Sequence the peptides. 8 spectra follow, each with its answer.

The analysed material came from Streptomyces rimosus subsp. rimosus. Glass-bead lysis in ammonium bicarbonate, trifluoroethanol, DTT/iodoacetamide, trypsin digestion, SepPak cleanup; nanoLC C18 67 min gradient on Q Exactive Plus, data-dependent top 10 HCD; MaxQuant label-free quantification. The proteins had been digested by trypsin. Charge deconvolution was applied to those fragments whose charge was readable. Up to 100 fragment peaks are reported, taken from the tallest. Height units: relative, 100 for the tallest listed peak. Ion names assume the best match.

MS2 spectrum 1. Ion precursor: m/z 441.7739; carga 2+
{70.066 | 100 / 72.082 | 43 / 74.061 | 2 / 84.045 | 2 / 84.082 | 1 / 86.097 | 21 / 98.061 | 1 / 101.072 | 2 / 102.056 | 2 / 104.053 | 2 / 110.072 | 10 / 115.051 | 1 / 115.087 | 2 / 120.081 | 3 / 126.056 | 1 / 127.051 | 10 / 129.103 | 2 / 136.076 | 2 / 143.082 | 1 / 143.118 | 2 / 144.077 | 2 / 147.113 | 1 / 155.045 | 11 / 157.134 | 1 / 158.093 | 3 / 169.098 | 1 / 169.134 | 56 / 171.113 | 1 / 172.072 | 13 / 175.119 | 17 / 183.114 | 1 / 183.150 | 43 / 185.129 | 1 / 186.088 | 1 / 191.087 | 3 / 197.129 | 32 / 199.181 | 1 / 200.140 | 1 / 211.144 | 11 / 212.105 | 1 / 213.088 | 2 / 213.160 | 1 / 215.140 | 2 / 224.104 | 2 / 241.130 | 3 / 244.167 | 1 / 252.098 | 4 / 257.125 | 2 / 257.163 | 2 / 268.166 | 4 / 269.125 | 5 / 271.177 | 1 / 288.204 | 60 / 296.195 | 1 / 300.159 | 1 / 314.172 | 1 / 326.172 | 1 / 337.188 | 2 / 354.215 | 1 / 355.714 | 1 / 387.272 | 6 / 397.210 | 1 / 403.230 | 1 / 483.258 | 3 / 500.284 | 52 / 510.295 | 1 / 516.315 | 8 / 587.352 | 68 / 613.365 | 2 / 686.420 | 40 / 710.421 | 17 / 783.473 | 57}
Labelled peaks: 175.119 [y(1) +R]; 387.272 [y(3) +LV]; 516.315 [y(4) +E]; 587.352 [y(5) +A]; 686.420 [y(6) +V]; 783.473 [y(7) +P]; 197.129 [b(2) +VP]; 296.195 [b(3) +V]; 158.093 [y(1)-NH3]; 257.163 [y(2)-NH3]; 169.134 [a(2)]; 143.118 [internal VA-CO]; 171.113 [internal VA]; 213.160 [internal LV]; 268.166 [internal PVA]; 314.172 [internal AEL]; 397.210 [internal PVAE]; 510.295 [internal PVAEL]; 70.066 [immonium P]; 72.082 [immonium V]; 84.045 [immonium E-H2O]; 86.097 [immonium L/I]; 102.056 [immonium E]
Match: VPVAELVR, 0.98
Chemical formula: C40H71N11O11
Cleavages seen: 6 of 7
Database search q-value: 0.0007
Organism: Streptomyces rimosus
Precursor neutral mass: 881.533 Da

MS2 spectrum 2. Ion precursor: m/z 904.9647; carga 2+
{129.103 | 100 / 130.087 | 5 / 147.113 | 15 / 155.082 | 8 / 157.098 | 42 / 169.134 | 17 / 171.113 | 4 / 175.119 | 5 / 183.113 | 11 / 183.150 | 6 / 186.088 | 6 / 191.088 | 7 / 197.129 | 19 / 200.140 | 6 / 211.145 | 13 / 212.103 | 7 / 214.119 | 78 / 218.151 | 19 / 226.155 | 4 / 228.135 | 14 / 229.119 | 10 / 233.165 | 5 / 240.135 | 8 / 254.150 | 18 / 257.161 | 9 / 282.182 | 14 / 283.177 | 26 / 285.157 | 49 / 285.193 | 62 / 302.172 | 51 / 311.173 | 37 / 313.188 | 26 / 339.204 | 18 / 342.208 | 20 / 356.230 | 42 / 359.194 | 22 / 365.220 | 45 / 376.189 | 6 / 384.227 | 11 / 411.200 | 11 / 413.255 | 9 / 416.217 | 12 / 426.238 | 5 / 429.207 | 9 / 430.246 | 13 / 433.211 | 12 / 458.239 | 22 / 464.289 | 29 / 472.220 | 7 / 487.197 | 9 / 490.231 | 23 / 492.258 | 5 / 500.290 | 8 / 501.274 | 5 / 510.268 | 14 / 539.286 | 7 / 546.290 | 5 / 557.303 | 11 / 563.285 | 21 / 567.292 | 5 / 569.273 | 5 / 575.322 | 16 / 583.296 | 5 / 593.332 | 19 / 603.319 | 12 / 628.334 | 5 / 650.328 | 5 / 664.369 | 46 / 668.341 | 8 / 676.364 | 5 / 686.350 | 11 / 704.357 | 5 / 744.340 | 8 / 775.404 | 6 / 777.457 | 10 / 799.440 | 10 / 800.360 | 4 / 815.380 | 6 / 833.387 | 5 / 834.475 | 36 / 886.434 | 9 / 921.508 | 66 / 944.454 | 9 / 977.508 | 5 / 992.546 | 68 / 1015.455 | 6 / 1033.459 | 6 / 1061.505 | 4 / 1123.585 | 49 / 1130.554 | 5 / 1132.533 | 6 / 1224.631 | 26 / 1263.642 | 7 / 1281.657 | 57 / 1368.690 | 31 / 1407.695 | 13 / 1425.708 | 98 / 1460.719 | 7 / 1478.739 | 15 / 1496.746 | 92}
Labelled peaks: 147.113 [y(1) +K]; 218.151 [y(2) +A]; 365.220 [y(3) +F]; 464.289 [y(4) +V]; 593.332 [y(5) +E]; 664.369 [y(6) +A]; 777.457 [y(7) +I]; 834.475 [y(8) +G]; 921.508 [y(9) +S]; 992.546 [y(10) +A]; 1123.585 [y(11) +M]; 1224.631 [y(12) +T]; 1281.657 [y(13) +G]; 1368.690 [y(14) +S]; 1425.708 [y(15) +G]; 1496.746 [y(16) +A]; 157.098 [b(2) +GV]; 214.119 [b(3) +G]; 313.188 [b(4) +V]; 384.227 [b(5) +A]; 686.350 [b(9)]; 130.087 [y(1)-NH3]; 200.140 [y(2)-H2O]; 575.322 [y(5)-H2O]; 1263.642 [y(13)-H2O]; 1407.695 [y(15)-H2O]; 704.357 [y(15)-H2O(2+)]; 1478.739 [y(16)-H2O]; 510.268 [b(7)-H2O]; 567.292 [b(8)-H2O]; 668.341 [b(9)-H2O]; 129.103 [a(2)]; 285.193 [a(4)]; 356.230 [a(5)]; 171.113 [internal VA]; 228.135 [internal GVA]; 229.119 [internal EV]; 285.157 [internal GVAG]; 376.189 [internal EVF]
Match: GVGVAGSGTMASGIAEVFAK, 0.99
Chemical formula: C78H129N21O26S
Cleavages seen: 18 of 19
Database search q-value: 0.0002
Organism: Streptomyces rimosus
Precursor neutral mass: 1807.915 Da

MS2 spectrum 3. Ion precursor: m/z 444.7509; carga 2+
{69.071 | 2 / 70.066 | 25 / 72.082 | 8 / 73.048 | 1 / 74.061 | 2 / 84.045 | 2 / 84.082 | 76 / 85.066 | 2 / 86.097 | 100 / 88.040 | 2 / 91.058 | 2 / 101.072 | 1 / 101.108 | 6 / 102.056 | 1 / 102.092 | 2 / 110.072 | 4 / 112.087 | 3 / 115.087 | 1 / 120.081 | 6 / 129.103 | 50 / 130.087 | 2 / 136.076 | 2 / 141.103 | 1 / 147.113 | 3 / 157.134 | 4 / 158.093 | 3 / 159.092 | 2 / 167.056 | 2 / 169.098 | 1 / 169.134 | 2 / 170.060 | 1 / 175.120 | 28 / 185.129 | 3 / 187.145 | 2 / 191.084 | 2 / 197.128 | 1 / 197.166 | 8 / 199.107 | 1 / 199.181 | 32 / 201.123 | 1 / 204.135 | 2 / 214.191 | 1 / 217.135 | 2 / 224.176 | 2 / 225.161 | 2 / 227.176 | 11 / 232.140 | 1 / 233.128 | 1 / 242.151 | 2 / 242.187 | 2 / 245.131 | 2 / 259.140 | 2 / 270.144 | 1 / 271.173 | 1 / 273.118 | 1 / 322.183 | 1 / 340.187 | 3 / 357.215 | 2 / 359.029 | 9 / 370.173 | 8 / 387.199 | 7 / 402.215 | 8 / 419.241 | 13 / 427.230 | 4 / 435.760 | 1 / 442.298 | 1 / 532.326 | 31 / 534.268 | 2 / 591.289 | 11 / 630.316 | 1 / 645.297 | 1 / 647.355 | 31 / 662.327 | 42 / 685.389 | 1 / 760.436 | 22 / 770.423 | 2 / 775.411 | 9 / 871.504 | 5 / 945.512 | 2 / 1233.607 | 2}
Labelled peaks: 175.120 [y(1) +R]; 387.199 [y(3) +PD]; 534.268 [y(4) +F]; 591.289 [y(5) +G]; 662.327 [y(6) +A]; 775.411 [y(7) +L]; 227.176 [b(2) +IL]; 158.093 [y(1)-NH3]; 273.118 [y(2)-NH3]; 370.173 [y(3)-NH3]; 645.297 [y(6)-NH3]; 199.181 [a(2)]; 157.134 [internal LA-CO]; 185.129 [internal LA]; 217.135 [internal FP-CO]; 242.151 [internal LAG]; 245.131 [internal FP]; 70.066 [immonium P]; 86.097 [immonium L/I]; 88.040 [immonium D]; 112.087 [immonium R-NH3]; 120.081 [immonium F]
Match: ILAGFPDR, 0.99
Chemical formula: C41H65N11O11
Cleavages seen: 6 of 7
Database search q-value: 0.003
Organism: Streptomyces rimosus
Precursor neutral mass: 887.487 Da

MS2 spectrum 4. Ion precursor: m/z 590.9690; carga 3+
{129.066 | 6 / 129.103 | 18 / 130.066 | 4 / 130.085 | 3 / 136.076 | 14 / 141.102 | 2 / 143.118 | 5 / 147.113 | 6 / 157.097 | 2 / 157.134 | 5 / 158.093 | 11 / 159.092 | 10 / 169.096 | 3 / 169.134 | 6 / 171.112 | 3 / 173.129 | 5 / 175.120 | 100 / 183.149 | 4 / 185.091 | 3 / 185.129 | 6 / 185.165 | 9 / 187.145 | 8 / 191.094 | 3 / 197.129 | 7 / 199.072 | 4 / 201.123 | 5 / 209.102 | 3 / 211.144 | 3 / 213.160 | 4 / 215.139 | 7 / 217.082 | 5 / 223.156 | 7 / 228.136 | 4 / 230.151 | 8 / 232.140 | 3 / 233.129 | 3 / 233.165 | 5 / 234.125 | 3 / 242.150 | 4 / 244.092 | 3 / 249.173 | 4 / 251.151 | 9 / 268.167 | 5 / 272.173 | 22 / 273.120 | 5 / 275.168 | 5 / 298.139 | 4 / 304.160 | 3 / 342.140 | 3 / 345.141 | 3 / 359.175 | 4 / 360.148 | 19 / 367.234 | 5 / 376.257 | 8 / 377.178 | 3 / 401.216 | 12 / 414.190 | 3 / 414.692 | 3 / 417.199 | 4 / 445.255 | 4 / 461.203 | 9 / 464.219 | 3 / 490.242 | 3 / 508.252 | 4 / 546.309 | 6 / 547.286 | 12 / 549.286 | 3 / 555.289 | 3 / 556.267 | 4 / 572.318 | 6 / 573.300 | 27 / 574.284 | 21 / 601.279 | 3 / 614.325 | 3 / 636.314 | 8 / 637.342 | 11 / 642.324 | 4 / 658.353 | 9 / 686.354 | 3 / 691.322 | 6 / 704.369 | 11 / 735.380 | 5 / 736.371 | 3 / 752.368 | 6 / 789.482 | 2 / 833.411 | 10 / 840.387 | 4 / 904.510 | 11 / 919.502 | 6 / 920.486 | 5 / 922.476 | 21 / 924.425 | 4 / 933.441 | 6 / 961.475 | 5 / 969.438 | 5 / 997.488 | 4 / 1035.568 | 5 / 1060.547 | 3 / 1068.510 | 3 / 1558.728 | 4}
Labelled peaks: 175.120 [y(1) +R]; 445.255 [y(4) +AAQ]; 546.309 [y(5) +T]; 704.369 [y(7) +GT]; 833.411 [y(8) +E]; 961.475 [y(9) +Q]; 1060.547 [y(10) +V]; 129.066 [b(2) +GA]; 244.092 [b(3) +D]; 345.141 [b(4) +T]; 158.093 [y(1)-NH3]; 686.354 [y(7)-H2O]; 920.486 [b(10)-H2O]; 268.167 [internal PVA]; 367.234 [internal PVAV]
Match: GADTPVAVVQEGTTAAQR, 0.99
Chemical formula: C73H123N23O28
Cleavages seen: 10 of 17
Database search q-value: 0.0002
Organism: Streptomyces rimosus
Precursor neutral mass: 1769.885 Da

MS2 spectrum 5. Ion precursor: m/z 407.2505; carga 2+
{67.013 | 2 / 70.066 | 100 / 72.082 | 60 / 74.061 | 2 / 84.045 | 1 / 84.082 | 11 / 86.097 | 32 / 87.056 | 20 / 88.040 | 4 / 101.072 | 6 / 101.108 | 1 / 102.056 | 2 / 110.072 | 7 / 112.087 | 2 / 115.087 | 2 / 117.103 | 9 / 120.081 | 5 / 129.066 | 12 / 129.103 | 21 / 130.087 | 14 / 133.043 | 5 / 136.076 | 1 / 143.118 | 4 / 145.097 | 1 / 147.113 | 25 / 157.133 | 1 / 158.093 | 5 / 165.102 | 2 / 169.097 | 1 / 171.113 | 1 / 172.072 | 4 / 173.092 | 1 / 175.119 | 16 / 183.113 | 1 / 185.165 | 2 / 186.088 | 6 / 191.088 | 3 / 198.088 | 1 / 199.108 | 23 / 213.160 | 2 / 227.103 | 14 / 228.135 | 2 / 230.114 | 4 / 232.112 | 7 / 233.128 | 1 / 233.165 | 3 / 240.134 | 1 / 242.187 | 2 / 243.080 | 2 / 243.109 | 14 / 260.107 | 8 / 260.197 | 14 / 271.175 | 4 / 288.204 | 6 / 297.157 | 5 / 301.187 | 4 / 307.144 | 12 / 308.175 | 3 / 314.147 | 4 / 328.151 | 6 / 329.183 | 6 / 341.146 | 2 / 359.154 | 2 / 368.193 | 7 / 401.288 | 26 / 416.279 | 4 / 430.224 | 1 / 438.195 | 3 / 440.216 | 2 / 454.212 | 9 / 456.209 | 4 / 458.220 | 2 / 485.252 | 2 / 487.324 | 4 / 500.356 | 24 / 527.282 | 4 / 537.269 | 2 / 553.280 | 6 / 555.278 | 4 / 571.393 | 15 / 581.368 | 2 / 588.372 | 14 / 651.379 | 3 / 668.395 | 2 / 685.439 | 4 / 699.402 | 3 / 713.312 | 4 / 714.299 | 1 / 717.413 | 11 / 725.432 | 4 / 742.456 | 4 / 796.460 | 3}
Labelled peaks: 175.119 [y(1) +R]; 288.204 [y(2) +L]; 401.288 [y(3) +L]; 500.356 [y(4) +V]; 571.393 [y(5) +A]; 685.439 [y(6) +N]; 742.456 [y(7) +G]; 129.066 [b(2) +AG]; 243.109 [b(3) +N]; 314.147 [b(4) +A]; 158.093 [y(1)-NH3]; 271.175 [y(2)-NH3]; 725.432 [y(7)-NH3]; 101.072 [a(2)]; 72.082 [immonium V]; 86.097 [immonium L/I]; 87.056 [immonium N]; 112.087 [immonium R-NH3]
Match: AGNAVLLR, 0.99
Chemical formula: C35H64N12O10
Cleavages seen: 7 of 7
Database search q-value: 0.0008
Organism: Streptomyces rimosus
Precursor neutral mass: 812.486 Da

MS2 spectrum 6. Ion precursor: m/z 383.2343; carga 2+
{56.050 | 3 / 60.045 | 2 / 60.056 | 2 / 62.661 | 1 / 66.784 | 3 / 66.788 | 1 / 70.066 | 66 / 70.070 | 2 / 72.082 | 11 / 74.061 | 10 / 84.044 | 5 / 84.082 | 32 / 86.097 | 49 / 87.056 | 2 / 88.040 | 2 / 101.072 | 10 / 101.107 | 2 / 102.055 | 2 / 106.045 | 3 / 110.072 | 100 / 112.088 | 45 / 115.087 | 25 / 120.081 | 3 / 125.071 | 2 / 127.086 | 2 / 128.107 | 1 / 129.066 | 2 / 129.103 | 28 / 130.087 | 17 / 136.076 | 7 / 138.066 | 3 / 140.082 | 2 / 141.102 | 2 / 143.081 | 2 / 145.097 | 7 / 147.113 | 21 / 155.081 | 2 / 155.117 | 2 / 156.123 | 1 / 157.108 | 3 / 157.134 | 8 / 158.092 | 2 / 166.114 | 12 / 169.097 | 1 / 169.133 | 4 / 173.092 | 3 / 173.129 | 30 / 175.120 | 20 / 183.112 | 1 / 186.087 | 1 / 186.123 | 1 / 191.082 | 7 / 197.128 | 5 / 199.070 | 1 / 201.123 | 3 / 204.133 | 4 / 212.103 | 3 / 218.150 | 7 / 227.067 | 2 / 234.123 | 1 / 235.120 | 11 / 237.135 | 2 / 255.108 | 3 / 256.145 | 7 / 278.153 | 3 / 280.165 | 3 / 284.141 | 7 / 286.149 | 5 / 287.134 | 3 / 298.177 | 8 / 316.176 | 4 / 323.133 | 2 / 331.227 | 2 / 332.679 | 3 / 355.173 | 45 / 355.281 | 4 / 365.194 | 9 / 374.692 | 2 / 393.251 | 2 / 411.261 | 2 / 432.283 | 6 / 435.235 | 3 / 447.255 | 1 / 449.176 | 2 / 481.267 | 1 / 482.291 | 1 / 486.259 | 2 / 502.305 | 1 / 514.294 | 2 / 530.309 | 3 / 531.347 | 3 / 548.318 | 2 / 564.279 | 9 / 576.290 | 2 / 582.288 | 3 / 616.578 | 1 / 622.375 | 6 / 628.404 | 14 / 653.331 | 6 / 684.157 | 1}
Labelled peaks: 147.113 [y(1) +K]; 218.150 [y(2) +A]; 432.283 [y(4) +TL]; 531.347 [y(5) +V]; 628.404 [y(6) +P]; 235.120 [b(2) +HP]; 435.235 [b(4) +VT]; 548.318 [b(5) +L]; 129.103 [y(1)-H2O]; 130.087 [y(1)-NH3]; 201.123 [y(2)-NH3]; 316.176 [b(3)-H2O]; 530.309 [b(5)-H2O]; 169.133 [internal PV-CO]; 197.128 [internal PV]; 280.165 [internal PVT-H2O]; 298.177 [internal PVT]; 411.261 [internal PVTL]; 70.066 [immonium P]; 72.082 [immonium V]; 74.061 [immonium T]; 84.082 [immonium K-NH3]; 86.097 [immonium L/I]; 101.107 [immonium K]; 110.072 [immonium H]
Match: HPVTLAK, 0.98
Chemical formula: C35H60N10O9
Cleavages seen: 6 of 6
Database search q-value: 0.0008
Organism: Streptomyces rimosus
Precursor neutral mass: 764.454 Da

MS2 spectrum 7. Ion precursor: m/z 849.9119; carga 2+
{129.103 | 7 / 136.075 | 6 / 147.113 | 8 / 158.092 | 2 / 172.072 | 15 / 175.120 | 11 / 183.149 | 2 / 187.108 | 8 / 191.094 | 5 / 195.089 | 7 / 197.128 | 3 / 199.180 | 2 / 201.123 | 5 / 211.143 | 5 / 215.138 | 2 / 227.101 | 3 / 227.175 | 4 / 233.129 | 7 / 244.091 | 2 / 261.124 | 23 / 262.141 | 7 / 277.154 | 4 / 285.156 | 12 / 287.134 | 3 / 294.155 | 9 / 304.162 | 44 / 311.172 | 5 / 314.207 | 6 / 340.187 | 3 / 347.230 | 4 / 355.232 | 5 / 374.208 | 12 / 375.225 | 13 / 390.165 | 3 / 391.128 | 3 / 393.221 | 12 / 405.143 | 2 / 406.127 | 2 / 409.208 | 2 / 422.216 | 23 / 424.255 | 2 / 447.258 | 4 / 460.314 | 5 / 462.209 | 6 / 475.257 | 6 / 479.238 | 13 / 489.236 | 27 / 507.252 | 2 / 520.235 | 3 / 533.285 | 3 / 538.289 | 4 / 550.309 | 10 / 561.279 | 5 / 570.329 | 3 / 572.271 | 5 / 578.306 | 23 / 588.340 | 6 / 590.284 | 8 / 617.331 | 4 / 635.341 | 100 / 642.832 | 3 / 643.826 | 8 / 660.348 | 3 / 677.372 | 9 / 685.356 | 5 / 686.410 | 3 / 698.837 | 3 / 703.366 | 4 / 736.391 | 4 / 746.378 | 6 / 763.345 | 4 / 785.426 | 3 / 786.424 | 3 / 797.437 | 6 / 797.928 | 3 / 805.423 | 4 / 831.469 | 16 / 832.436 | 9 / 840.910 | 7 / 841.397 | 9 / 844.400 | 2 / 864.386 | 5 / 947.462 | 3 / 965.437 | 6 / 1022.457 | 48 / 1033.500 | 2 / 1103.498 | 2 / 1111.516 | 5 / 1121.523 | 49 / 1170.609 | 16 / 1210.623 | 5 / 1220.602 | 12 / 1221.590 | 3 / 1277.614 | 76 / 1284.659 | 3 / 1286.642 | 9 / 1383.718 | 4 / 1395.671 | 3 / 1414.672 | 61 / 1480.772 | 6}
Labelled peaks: 175.120 [y(1) +R]; 304.162 [y(2) +E]; 520.235 [y(4) +TD]; 763.345 [y(6) +GW]; 864.386 [y(7) +T]; 965.437 [y(8) +T]; 1022.457 [y(9) +G]; 1121.523 [y(10) +V]; 1220.602 [y(11) +V]; 1277.614 [y(12) +G]; 1414.672 [y(13) +H]; 172.072 [b(2) +NG]; 285.156 [b(3) +I]; 422.216 [b(4) +H]; 479.238 [b(5) +G]; 578.306 [b(6) +V]; 677.372 [b(7) +V]; 1395.671 [b(14)]; 158.092 [y(1)-NH3]; 287.134 [y(2)-NH3]; 698.837 [y(13)-H2O(2+)]; 462.209 [b(5)-NH3]; 561.279 [b(6)-NH3]; 660.348 [b(7)-NH3]; 550.309 [a(6)]; 840.910 [precursor-H2O(2+)]; 841.397 [precursor-NH3(2+)]; 195.089 [internal HG]; 294.155 [internal HGV]
Match: NGIHGVVGTTGWTDER, 0.99
Chemical formula: C72H111N23O25
Cleavages seen: 12 of 15
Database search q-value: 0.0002
Organism: Streptomyces rimosus
Precursor neutral mass: 1697.809 Da

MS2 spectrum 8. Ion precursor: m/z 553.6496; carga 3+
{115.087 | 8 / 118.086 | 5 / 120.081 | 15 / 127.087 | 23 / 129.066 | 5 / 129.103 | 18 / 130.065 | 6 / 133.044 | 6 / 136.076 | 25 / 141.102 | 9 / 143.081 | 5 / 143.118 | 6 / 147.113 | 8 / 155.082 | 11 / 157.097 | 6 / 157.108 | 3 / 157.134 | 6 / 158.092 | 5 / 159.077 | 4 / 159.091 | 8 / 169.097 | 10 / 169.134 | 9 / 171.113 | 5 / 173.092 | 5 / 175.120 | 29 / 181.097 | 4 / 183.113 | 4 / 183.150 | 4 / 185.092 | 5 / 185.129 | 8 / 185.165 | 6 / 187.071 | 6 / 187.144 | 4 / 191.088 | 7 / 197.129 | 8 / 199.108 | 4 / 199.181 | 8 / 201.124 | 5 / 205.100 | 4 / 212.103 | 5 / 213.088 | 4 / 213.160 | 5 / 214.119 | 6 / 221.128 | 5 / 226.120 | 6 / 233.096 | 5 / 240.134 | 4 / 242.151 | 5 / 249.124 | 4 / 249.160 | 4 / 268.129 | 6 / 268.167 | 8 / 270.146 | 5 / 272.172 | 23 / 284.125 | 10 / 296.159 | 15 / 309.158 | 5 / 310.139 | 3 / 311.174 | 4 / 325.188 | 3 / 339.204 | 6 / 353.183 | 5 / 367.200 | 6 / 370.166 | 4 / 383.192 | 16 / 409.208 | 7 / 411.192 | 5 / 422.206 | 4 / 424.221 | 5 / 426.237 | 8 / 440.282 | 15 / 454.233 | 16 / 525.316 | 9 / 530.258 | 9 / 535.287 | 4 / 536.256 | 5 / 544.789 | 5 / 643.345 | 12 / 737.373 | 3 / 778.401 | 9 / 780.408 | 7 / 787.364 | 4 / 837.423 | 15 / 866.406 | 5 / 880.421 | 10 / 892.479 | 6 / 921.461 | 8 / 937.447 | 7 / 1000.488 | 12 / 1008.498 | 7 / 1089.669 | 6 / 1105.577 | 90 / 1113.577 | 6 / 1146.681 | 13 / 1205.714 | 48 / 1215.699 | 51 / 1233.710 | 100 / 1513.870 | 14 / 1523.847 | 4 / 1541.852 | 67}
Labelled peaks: 118.086 [y(1) +V]; 426.237 [y(4) +PPN]; 1089.669 [b(10)]; 1146.681 [b(11) +G]; 1233.710 [b(12) +S]; 1541.852 [b(15) +PPN]; 214.119 [y(2)-H2O]; 311.174 [y(3)-H2O]; 409.208 [y(4)-NH3]; 1105.577 [y(11)-NH3]; 1215.699 [b(12)-H2O]; 1523.847 [b(15)-H2O]; 1205.714 [a(12)]; 1513.870 [a(15)]; 268.167 [internal PGL]; 309.158 [internal PPN]
Match: RPGLLGRPIEGSPPNV, 0.90
Chemical formula: C73H123N23O21
Cleavages seen: 4 of 15
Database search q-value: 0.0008
Organism: Streptomyces rimosus
Precursor neutral mass: 1657.927 Da